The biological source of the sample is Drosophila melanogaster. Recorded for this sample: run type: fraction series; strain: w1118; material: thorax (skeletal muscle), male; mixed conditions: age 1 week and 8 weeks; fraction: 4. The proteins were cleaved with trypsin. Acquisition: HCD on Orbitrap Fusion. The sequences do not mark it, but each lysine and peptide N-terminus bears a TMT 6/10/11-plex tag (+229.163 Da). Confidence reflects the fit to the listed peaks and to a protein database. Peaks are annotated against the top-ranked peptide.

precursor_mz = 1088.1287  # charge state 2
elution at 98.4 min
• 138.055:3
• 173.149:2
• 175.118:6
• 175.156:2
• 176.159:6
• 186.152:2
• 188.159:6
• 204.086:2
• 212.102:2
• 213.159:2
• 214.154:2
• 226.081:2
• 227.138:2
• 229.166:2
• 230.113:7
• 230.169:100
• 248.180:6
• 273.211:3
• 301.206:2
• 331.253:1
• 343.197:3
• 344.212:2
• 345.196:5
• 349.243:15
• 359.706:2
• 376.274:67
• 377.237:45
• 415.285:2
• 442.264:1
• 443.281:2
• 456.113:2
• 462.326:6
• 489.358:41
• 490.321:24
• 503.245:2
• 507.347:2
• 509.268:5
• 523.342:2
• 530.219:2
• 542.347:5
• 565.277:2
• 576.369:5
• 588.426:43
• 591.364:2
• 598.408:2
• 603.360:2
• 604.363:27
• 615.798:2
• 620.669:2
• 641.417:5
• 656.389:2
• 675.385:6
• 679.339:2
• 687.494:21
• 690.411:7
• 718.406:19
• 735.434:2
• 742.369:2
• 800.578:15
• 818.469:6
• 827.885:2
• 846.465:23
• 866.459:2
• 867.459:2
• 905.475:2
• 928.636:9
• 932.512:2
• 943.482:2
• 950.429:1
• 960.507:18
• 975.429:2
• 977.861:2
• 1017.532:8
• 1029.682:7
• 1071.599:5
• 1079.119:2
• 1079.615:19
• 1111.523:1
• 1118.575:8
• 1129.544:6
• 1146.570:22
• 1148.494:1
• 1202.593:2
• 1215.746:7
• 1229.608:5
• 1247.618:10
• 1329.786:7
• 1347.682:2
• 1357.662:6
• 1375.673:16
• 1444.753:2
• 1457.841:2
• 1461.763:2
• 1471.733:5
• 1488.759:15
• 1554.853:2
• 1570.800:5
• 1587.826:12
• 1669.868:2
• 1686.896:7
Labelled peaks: 376.27 [y1], 489.36 [y2], 588.43 [y3], 687.49 [y4], 800.58 [y5], 928.64 [y6], 1029.68 [y7], 1215.75 [y9], 1329.79 [y10], 1457.84 [y11], 377.24 [b1], 490.32 [b2], 604.36 [b3], 718.41 [b4], 846.47 [b5], 960.51 [b6], 1017.53 [b7], 1146.57 [b8], 1247.62 [b9], 1375.67 [b10], 1488.76 [b11], 1587.83 [b12], 1686.90 [b13], 656.39 [y10-H2O++], 1554.85 [y12-NH3], 943.48 [b6-NH3], 1129.54 [b8-NH3], 1229.61 [b9-H2O], 1357.66 [b10-H2O], 1471.73 [b11-NH3], 1570.80 [b12-NH3], 1669.87 [b13-NH3], 349.24 [a1], 462.33 [a2], 576.37 [a3], 690.41 [a4], 818.47 [a5], 932.51 [a6], 1118.58 [a8], 1347.68 [a10], 1079.12 [precursor-H2O++], 1079.62 [precursor-NH3++], 212.10 [TQ-H2O internal], 213.16 [LV internal], 230.11 [TQ internal], 343.20 [TQL internal], 442.26 [TQLV internal], 230.17 [whole tag]
Suggested sequence: FLNNQNGETQLVVIK
Certainty: firm
Runners-up: n/a
Modified residues: only the fixed ones; Calculated monoisotopic mass: 2174.2465 Da; Error: -1.7 ppm; Explained intensity: 84%; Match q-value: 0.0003; Protein match: LD38576p (neat, Q7K4I4); Species: Drosophila melanogaster; Residues the ladder does not order: none